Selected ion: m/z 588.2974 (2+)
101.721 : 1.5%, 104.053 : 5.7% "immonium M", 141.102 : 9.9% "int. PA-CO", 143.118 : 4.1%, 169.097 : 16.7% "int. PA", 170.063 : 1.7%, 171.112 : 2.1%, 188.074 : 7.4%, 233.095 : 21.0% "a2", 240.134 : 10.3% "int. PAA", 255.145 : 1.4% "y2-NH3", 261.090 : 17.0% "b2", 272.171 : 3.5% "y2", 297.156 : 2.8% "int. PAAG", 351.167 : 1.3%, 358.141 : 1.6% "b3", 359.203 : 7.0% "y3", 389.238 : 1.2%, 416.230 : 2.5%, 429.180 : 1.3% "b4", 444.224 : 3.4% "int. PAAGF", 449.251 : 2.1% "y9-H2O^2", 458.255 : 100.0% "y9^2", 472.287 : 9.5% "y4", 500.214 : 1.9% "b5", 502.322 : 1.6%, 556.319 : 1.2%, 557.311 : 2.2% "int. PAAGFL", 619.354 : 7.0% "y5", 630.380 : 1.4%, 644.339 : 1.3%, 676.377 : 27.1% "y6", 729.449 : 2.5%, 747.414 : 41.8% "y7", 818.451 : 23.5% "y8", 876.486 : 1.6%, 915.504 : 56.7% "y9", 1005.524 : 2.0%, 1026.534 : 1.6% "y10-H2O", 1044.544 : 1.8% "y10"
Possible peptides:
* MEPAAGFLSPR (99%)
PTMs: none
Formula: C52H82N14O15S
Monoisotopic mass: 1174.5805 Da
Error: -0.2 ppm
Backbone bonds with an ion: 9 of 10
Measured neutral mass: 1174.580 Da
Stretches of unproven order: P10-R11

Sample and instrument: Sample conditions: run type: standard; material: synthetic tryptic peptide pool. Instrument: Orbitrap Fusion ETD, HCD. No biological sample was used; the peptides were synthesised.